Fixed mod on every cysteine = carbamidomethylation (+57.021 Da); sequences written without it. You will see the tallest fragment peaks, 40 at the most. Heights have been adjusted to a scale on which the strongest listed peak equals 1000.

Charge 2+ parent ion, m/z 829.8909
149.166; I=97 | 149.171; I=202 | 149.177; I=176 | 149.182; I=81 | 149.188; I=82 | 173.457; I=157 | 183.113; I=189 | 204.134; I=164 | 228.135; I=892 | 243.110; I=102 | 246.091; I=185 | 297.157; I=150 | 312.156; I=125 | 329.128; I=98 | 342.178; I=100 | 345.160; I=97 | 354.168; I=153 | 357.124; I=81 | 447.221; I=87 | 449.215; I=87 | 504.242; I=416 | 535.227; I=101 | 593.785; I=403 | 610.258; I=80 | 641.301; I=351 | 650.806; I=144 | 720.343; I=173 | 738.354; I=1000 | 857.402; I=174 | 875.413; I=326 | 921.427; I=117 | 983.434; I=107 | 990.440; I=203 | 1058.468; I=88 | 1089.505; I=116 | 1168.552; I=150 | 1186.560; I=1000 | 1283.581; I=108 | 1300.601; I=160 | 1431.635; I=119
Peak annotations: 204.134 (y2), 228.135 (b3), 246.091 (internal MN), 312.156 (internal PVD), 345.160 (internal VMN), 447.221 (y5), 449.215 (internal PVDH), 504.242 (y6), 535.227 (internal PHGGGE), 593.785 (y12++), 641.301 (y7), 650.806 (y13++), 720.343 (y8-H2O), 738.354 (y8), 857.402 (y9-H2O), 875.413 (y9), 921.427 (b9), 990.440 (y10), 1089.505 (y11), 1168.552 (y12-H2O), 1186.560 (y12), 1283.581 (y13-NH3), 1300.601 (y13), 1431.635 (y14)
Peptide: GAVMNPVDHPHGGGEGK
Certainty: 0.99
Elemental formula: C69H107N23O23S; Monoisotopic mass: 1657.7631 Da; Precursor error: +2.5 ppm; Cleavages seen: 11 of 16

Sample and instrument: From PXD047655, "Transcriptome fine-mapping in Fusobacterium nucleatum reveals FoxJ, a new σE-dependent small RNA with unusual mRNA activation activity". Species: Fusobacterium nucleatum subsp. nucleatum ATCC 23726. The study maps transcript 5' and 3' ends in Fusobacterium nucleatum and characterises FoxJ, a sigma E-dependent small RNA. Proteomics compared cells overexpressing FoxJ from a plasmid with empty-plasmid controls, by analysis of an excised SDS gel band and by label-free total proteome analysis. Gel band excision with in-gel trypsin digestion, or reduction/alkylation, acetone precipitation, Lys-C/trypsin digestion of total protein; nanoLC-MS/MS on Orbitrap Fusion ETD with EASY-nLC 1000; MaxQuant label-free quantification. Conditions of this sample: strain: ATCC 23726; material: cells; genome: NZ_CP028109.1. The protease used was trypsin. Mass spectrometer: Orbitrap Fusion. Fragmentation method: HCD.